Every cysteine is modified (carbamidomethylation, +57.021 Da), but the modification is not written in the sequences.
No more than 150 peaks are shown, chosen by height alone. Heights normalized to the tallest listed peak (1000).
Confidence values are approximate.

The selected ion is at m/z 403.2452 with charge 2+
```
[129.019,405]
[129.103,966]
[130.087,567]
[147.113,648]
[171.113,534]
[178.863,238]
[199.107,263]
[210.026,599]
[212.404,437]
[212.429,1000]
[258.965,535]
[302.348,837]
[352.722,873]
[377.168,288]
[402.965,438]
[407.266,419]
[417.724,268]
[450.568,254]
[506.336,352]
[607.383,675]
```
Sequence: TPTVFLK (prob. 98%)
Chemical formula: C39H64N8O10 | Share of listed intensity explained: 50% | From protein: Dol-P-Man:Man(7)GlcNAc(2)-PP-Dol alpha-1,6-mannosyltransferase (ALG12, P53730) | Protein's organism: Saccharomyces cerevisiae | Precursor neutral mass: 804.476 Da | Stretches of unproven order: F5-L6
Ion assignments: y1-H2O (129.103); y1-NH3 (130.087); y1 (147.113); a2 (171.113); b2 (199.107); y6(2+) (352.722); y3 (407.266); y4 (506.336); y5 (607.383)

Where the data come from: Source species: Saccharomyces cerevisiae. Complexome profiling of yeast mitochondria: digitonin-solubilised mitochondrial protein assemblies were separated by blue native gel electrophoresis, the gel lane was cryo-sliced into 0.3 mm slices and each slice was analysed by quantitative LC-MS to build abundance-mass profiles for the mitochondrial proteome. The profiles were used to find assemblies and quality-control factors at the protein import gate. Experimental condition: material: isolated mitochondria; extract: digitonin-solubilised protein complexes, blue native gel slice; fraction: gel slice 113. Protease for the digest: trypsin. Spectra from Orbitrap Exploris 480.